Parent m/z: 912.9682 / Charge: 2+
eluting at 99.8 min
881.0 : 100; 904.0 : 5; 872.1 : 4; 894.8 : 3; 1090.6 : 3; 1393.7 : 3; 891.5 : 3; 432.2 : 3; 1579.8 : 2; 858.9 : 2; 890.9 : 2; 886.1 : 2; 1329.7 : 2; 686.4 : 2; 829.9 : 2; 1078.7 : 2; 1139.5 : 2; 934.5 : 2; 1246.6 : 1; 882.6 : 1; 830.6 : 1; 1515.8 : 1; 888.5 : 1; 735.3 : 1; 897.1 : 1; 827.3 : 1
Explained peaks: y6 (686.4); y10 (1090.6); y13 +M[+15.9949]GV (1393.7); b2 +[+229.1629]-SD (432.2); b5 +M[+15.9949]GV (735.3); b7 +GV (891.5); b9 +FT (1139.5); b13 (1579.8); prec-H2O++ (904.0)
Proposed peptide: [+229.1629]-SDM[+15.9949]GVGVFTPTIEAR
Confidence: 90%
Alternative assignments: none
Error: -3.9 ppm; Share of listed intensity explained: 16%; Cleavages seen: 5 of 14; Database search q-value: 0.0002; Neutral mass: 1823.922 Da

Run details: The sample analysed here came from Homo sapiens. Protease used: trypsin. Run on Orbitrap Fusion Lumos, fragmented with CID. Fragment tolerance: 0.5 m/z.